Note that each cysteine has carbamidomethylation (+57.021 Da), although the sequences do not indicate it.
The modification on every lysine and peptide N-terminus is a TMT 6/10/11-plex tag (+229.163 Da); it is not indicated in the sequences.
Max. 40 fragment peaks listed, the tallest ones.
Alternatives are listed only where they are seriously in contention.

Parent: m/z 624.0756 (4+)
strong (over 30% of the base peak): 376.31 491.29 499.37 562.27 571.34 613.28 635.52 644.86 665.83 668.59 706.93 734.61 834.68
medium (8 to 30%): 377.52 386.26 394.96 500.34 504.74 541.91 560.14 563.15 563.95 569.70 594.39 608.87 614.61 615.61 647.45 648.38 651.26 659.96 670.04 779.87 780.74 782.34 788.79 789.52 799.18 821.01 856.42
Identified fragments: nothing assigned
Call: no reliable match
Neutral mass: 2492.273 Da

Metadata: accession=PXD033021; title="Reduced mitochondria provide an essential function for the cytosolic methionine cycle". Sample origin: Paratrimastix pyriformis. Proteins were digested with trypsin. Fragmentation: CID; instrument: Orbitrap Fusion. Low-resolution MS/MS; allow 0.5 m/z on fragment masses.